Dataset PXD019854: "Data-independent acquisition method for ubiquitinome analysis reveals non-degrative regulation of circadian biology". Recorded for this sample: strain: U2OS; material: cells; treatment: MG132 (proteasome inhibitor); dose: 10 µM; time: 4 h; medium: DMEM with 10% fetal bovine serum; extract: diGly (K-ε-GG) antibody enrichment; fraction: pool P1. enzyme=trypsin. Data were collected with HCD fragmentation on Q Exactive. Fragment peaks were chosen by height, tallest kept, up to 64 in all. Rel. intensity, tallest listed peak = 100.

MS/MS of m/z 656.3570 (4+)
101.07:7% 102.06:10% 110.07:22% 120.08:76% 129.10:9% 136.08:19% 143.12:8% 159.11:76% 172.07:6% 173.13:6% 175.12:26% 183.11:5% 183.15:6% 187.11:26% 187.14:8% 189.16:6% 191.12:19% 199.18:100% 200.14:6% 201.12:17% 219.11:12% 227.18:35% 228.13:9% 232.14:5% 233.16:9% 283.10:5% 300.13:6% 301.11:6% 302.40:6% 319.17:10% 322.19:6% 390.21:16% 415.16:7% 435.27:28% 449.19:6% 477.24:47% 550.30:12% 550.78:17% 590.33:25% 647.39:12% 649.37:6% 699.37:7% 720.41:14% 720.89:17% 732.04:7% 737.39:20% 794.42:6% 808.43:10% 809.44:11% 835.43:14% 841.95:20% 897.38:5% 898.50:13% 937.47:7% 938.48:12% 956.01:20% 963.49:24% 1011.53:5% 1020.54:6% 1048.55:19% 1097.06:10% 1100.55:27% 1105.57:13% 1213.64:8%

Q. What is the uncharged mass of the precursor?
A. 2621.399 Da, obtained as 4 × (m/z − 1.00728).

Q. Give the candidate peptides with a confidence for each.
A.
1. ILSVNGQDLK(gg)NLLHQDAVDLFR - 0.99

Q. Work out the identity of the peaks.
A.
mz,ion
101.07,immonium Q
110.07,immonium H
120.08,immonium F
159.11,int SV-CO
172.07,int NG
173.13,int LS-CO
175.12,y1
183.11,int LS-H2O
187.11,int SV
199.18,a2
200.14,int NL-CO
201.12,int LS
227.18,b2
228.13,int NL
300.13,int NGQ
301.11,int GQD
322.19,y2
415.16,int NGQD
435.27,y3
550.30,y4
550.78,y9^2+
649.37,y5
699.37,y17^3+
720.41,y6
720.89,y12^2+
835.43,y7
841.95,y13^2+
898.50,y14^2+
956.01,y15^2+
963.49,y8
1011.53,y16-NH3^2+
1048.55,y17^2+
1097.06,y18-NH3^2+
1100.55,y9
1105.57,y18^2+
1213.64,y10
Likely co-fragmented peptide: FAGGDYTTTIEAFISASGR (3+, m/z 655.32): b2 219.11, y2 232.14, y3 319.17, y4 390.21, y5 477.24, y6 590.33, y7 737.39, y8 808.43, y9 937.47